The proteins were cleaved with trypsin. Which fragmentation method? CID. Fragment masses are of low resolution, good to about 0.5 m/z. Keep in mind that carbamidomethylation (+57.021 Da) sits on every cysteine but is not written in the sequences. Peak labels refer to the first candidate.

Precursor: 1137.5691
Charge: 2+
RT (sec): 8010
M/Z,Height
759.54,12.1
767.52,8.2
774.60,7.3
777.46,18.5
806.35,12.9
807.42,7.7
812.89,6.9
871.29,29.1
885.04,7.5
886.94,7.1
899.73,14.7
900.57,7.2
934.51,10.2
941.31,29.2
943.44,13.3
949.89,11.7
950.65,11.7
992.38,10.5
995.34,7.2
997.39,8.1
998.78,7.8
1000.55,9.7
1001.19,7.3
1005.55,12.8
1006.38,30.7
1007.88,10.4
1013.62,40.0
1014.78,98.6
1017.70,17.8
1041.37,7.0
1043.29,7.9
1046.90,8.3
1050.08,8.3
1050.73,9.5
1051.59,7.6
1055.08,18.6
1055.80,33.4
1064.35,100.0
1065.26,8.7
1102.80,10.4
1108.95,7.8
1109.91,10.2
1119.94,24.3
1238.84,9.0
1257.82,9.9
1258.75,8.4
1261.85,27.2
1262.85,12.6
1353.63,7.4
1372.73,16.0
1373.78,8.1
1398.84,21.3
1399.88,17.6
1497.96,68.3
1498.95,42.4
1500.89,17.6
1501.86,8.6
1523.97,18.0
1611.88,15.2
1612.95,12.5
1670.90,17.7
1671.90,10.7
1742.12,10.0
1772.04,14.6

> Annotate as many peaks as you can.
ion	m/z
y7	777.46
y9	1013.62
y11	1257.82
y12	1372.73
y13	1500.89
y15	1670.90
y16	1772.04
y18^2	1007.88
b7	774.60
b9	1017.70
b11	1261.85
b12	1398.84
b13	1497.96
b14	1611.88
b15^2	871.29
b16^2	899.73
b18^2	1014.78
b19^2	1064.35
y7-H2O	759.54
y18-H2O^2	998.78
a10	1102.80
y11 iso1	1258.75
b11 iso1	1262.85
y12 iso1	1373.78
b12 iso1	1399.88
b13 iso1	1498.95
y13 iso1	1501.86
b14 iso1	1612.95
y15 iso1	1671.90

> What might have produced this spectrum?
LFEITGLKDLMHVNEGTEVE, 99%

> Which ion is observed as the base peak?
m/z 1064.35, ion b19^2, the first 19 residues (LFEITGLKDLMHVNEGTEV), charge 2+.

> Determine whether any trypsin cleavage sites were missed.
1, after K8.

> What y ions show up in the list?
y7, y9, y11, y12, y13, y15, y16 and y18.

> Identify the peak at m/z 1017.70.
m/z 1017.70 is b9: the first 9 residues (LFEITGLKD), charge 1+.